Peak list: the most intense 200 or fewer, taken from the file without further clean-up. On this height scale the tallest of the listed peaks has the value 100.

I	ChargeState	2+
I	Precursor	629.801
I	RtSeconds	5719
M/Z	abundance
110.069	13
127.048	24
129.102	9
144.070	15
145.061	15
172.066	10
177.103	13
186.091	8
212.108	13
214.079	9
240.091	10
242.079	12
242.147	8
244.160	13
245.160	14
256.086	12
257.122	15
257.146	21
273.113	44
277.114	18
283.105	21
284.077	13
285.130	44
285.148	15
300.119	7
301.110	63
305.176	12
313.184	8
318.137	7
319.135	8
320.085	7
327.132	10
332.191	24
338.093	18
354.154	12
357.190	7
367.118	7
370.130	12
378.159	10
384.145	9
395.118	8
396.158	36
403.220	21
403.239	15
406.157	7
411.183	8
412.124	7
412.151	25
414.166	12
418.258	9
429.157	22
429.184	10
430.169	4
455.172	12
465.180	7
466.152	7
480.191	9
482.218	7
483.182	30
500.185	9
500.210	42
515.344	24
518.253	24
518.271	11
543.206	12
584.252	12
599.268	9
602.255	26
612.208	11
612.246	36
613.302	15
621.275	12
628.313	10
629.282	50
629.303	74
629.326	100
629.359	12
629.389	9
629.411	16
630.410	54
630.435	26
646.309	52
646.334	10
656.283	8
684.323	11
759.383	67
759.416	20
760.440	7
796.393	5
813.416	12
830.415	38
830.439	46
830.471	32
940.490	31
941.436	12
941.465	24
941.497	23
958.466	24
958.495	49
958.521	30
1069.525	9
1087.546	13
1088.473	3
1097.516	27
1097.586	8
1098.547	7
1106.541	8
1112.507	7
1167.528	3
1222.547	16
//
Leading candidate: [+57.0215]-NEQALQDANAK (tentative, 50%) or NE[+57.0215]QALQDANAK (speculative, 15%)
Annotation for the leading candidate: 301.110 b2, 646.309 y6, 958.495 y9, 830.439 y8, 500.210 b4, 940.490 y9-H2O, 483.182 b4-NH3, 412.151 b3-NH3, 332.191 y3, 518.253 y5, 941.465 y9-NH3, 941.497 y9-H2O isotope, 283.105 b2-H2O, 257.122 int(ANA), 613.302 b5, 1087.546 y10, 813.416 y8-NH3, 1069.525 y10-H2O, 129.102 y1-H2O, 313.184 int(QAL), 1112.507 b10

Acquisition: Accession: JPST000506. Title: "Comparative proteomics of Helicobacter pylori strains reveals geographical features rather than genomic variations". Sample conditions: organism: Helicobacter pylori. For digestion, trypsin was used.